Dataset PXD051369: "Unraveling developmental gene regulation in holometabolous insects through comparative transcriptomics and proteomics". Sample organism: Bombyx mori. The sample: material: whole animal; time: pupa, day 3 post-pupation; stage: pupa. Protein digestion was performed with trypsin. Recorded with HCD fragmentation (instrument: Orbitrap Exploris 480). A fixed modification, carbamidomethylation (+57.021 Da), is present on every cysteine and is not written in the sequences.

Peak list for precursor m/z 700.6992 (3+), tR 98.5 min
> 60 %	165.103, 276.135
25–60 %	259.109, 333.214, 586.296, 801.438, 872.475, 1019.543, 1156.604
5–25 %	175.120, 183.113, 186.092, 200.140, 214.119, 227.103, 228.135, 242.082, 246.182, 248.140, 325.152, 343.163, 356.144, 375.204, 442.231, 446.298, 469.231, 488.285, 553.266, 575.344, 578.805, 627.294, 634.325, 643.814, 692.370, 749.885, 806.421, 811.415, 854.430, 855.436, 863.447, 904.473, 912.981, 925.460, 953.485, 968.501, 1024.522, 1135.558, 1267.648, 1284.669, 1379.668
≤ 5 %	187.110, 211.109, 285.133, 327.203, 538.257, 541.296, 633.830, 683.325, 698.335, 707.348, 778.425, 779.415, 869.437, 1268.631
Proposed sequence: FQVNLDVQHFAPEEISVK (confident, 99%)
PTMs: none
Chemical formula: C96H146N24O29
Mass error: +3.3 ppm
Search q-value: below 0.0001
Observed mass: 2099.076 Da
Residues the ladder does not order: F1-Q2, P12-E13, V17-K18
Assigned peaks: 187.11 [internal SV]; 200.14 [internal QV-CO]; 214.12 [internal VN]; 227.10 [internal PE]; 228.14 [internal QV]; 246.18 [y2]; 248.14 [a2]; 259.11 [b2-NH3]; 276.14 [b2]; 285.13 [internal HF]; 327.20 [internal VNL]; 333.21 [y3]; 343.16 [internal NLD]; 356.14 [internal PEE]; 375.20 [b3]; 442.23 [internal VNLD]; 446.30 [y4]; 469.23 [internal PEEI]; 575.34 [y5]; 578.81 [y10 2+]; 633.83 [y11-H2O 2+]; 634.33 [y11-NH3 2+]; 692.37 [y12 2+]; 749.89 [y13 2+]; 801.44 [y7]; 806.42 [y14 2+]; 863.45 [y15 2+]; 872.48 [y8]; 904.47 [y16-NH3 2+]; 912.98 [y16 2+]; 1019.54 [y9]; 1156.60 [y10]; 1284.67 [y11]; 1379.67 [b12-NH3]